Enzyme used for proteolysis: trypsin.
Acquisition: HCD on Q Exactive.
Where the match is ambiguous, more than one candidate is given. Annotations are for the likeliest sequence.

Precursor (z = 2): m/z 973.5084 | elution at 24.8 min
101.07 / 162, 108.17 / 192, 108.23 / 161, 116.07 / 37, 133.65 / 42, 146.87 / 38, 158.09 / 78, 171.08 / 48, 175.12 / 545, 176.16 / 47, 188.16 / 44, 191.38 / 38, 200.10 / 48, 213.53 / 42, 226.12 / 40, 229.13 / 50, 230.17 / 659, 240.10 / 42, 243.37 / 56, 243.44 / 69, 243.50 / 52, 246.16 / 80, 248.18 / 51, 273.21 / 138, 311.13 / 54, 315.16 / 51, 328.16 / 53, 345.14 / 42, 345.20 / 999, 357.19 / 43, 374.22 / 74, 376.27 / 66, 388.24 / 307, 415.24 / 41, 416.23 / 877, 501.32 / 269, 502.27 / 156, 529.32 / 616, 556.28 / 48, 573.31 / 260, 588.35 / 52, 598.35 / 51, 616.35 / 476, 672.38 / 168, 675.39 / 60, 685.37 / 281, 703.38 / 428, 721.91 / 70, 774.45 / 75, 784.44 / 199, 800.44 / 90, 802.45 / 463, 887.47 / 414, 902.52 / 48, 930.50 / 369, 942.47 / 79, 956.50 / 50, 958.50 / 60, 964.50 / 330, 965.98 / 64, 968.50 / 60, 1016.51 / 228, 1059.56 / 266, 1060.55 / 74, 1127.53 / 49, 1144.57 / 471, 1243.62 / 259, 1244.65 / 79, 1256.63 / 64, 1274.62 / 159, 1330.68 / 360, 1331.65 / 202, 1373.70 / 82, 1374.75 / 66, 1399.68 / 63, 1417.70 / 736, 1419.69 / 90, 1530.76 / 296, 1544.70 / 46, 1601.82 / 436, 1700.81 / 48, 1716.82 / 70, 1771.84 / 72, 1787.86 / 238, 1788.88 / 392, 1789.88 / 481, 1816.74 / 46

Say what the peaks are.
175.12 -> y1, 246.16 -> y2, 374.22 -> y3, 502.27 -> y4, 573.31 -> y5, 672.38 -> y6, 800.44 -> y7, 887.47 -> y8, 1016.51 -> y9, 1144.57 -> y10, 1243.62 -> y11, 1330.68 -> y12, 1417.70 -> y13, 1530.76 -> y14, 1601.82 -> y15, 345.20 -> b1, 416.23 -> b2, 529.32 -> b3, 616.35 -> b4, 703.38 -> b5, 802.45 -> b6, 930.50 -> b7, 1059.56 -> b8, 1274.62 -> b10, 1373.70 -> b11, 158.09 -> y1-17, 229.13 -> y2-17, 357.19 -> y3-17, 556.28 -> y5-17, 1127.53 -> y10-17, 1399.68 -> y13-18, 598.35 -> b4-18, 685.37 -> b5-18, 784.44 -> b6-18, 1256.63 -> b10-18, 388.24 -> a2, 501.32 -> a3, 588.35 -> a4, 774.45 -> a6, 902.52 -> a7, 964.50 -> precursor-18^2+, 200.10 -> int AQ, 315.16 -> int SVQ, 328.16 -> int AQQ, 101.07 -> Q immonium, 230.17 -> intact tag

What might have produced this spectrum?
(+229.16)-DALSSVQESQVAQQAR (near certain)

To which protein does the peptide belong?
Apolipoprotein C-III (APOC3, P02656), residues 45 to 60.

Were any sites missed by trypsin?
Missed sites: 0.

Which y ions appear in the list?
y1, y2, y3, y4, y5, y6, y7, y8, y9, y10, y11, y12, y13, y14 and y15.